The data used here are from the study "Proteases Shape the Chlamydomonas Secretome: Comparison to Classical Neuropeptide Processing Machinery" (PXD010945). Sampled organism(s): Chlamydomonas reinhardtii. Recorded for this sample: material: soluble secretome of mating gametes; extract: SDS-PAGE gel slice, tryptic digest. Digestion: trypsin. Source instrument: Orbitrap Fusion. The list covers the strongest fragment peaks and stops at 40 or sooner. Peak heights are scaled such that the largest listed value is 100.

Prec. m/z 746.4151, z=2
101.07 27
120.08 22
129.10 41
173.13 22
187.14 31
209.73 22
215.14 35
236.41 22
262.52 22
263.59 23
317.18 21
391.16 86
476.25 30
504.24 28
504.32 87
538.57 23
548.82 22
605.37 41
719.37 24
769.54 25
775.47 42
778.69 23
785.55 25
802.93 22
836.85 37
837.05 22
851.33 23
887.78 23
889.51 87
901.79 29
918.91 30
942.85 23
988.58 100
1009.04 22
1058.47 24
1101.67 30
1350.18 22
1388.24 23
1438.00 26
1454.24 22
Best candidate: FDQIVNGLTPFLK (almost certain)
Chemical formula: C71H110N16O19 | Backbone bonds with an ion: 6 of 12 | From protein: Tr-type G domain-containing protein (CHLRE_06g284750v5, A0A2K3DPW5) | Organism: Chlamydomonas reinhardtii | Observed mass: 1490.816 Da | Residues whose order the peaks leave open: F1-Q3, G7-L8, P10-K13
Assignments: 101.07: Imm-Q, 120.08: Imm-F, 129.10: y1-H2O, 391.16: b3, 476.25: a4, 504.24: b4, 504.32: y4, 605.37: y5, 775.47: y7, 889.51: y8, 988.58: y9, 1101.67: y10